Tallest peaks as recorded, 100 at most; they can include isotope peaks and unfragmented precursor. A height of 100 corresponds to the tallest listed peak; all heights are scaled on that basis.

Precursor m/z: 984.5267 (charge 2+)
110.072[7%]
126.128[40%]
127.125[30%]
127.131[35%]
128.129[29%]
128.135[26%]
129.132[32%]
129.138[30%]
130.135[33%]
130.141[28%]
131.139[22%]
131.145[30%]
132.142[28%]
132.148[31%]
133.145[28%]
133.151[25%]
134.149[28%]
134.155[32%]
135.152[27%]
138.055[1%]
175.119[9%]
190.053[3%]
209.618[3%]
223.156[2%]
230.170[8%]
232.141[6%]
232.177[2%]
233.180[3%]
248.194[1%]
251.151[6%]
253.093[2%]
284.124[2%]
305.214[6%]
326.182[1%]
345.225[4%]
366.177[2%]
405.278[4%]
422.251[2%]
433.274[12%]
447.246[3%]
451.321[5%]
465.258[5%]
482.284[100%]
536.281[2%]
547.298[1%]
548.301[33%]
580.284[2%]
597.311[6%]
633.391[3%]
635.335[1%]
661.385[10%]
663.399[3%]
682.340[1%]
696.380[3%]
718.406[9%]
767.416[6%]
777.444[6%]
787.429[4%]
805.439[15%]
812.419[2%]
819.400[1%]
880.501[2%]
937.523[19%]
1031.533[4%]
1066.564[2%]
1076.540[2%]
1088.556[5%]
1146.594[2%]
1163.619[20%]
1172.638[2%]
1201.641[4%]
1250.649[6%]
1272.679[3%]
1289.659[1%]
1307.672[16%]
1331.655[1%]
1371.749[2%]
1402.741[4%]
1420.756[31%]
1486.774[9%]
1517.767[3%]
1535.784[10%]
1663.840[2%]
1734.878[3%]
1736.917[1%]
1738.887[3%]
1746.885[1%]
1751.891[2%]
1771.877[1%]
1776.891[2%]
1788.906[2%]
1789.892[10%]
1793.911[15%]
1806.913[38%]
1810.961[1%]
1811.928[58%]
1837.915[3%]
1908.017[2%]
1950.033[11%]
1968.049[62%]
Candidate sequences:
* (+304.21)-QDLGSPEGIAVDHLGR [confident]
Modifications: a TMTpro tag on the N-terminus; Chemical formula: C78[13C]7H139N23[15N]2O28; Precursor mass error: -0.4 ppm; Protein: Nidogen-1 (NID1, P14543); Residues: 1018-1033; Neutral mass: 1967.039 Da; Order taken from the database: none
Explained peaks: imm(H) = 110.072; reporter = 126.128; reporter = 127.125; reporter = 127.131; reporter = 128.129; reporter = 128.135; reporter = 129.132; reporter = 129.138; reporter = 130.135; reporter = 130.141; reporter = 131.139; reporter = 131.145; reporter = 132.142; reporter = 132.148; reporter = 133.145; reporter = 133.151; reporter = 134.149; reporter = 134.155; reporter = 135.152; y(1) = 175.119; int HL-CO = 223.156; y(2) = 232.141; int HL = 251.151; int DH = 253.093; int PEG = 284.124; cleaved tag = 305.214; y(3) = 345.225; int DHL = 366.177; a(1) = 405.278; b(1) = 433.274; y(4)-NH3 = 465.258; y(4) = 482.284; b(2) = 548.301; y(5)-NH3 = 580.284; y(5) = 597.311; a(3) = 633.391; b(3) = 661.385; y(6) = 696.380; b(4) = 718.406; y(7) = 767.416; a(5) = 777.444; b(5)-H2O = 787.429; b(5) = 805.439; b(13)(2+) = 812.419; y(8) = 880.501; y(9) = 937.523; b(7) = 1031.533; y(10) = 1066.564; b(8) = 1088.556; y(11)-NH3 = 1146.594; y(11) = 1163.619; b(9) = 1201.641; y(12) = 1250.649; b(10) = 1272.679; y(13)-H2O = 1289.659; y(13) = 1307.672; b(11) = 1371.749; y(14)-H2O = 1402.741; y(14) = 1420.756; b(12) = 1486.774; y(15)-H2O = 1517.767; y(15) = 1535.784; b(14) = 1736.917; precursor = 1968.049

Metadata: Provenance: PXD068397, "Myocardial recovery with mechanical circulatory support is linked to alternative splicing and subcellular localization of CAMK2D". Sample species: Homo sapiens. Protein cleavage by trypsin. Spectrometer: Q Exactive HF-X. Note that fragments of known charge are reported as if singly charged.